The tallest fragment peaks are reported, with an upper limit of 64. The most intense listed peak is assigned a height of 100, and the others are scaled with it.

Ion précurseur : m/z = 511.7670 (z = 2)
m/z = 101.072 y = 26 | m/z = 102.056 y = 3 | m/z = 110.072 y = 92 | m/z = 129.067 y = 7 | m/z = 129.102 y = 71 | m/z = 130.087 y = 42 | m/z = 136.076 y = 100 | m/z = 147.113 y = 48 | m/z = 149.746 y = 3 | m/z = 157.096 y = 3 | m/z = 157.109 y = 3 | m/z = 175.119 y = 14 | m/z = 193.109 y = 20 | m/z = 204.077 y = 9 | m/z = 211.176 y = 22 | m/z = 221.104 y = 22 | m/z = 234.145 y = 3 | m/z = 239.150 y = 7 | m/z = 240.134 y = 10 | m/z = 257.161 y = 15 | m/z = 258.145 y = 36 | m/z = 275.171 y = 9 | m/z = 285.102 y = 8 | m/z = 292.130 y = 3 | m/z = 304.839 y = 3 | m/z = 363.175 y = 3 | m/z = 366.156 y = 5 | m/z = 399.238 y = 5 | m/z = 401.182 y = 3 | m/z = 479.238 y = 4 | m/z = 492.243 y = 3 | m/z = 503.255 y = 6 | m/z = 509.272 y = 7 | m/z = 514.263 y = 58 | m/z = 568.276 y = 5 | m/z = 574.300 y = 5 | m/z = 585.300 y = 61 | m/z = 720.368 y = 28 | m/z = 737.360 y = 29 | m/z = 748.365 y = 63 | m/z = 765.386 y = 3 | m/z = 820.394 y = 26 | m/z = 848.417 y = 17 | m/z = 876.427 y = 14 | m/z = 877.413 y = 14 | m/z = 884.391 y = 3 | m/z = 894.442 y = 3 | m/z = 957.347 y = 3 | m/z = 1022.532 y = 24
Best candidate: RIEDAYQK
Confidence in the match: secure, 99%
Other contenders: none
Mods: none; Molecular formula: C44H71N13O15; Calculated mass: 1021.5193 Da; Precursor error: +0.2 ppm; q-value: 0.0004; Species: Bacillus subtilis; Neutral mass: 1021.519 Da; Order not shown by the fragments: R1-E3
Fragment assignments:
101.072 → Q immonium
102.056 → E immonium
129.102 → y1-H2O
130.087 → y1-NH3
136.076 → Y immonium
147.113 → y1
257.161 → y2-H2O
258.145 → y2-NH3
275.171 → y2
292.130 → int. YQ
399.238 → b3
492.243 → y4-NH3
503.255 → p-NH3²⁺
509.272 → y4
514.263 → b4
568.276 → b5-NH3
585.300 → b5
720.368 → a6
748.365 → b6
848.417 → y7-H2O
876.427 → b7
1022.532 → p

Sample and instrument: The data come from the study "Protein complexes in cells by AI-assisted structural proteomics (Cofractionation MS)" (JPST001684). This sample is of Bacillus subtilis subsp. subtilis str. 168 origin. Conditions of this sample: strain: 168. Protein digestion was performed with trypsin. The mass spectrometer was Q Exactive.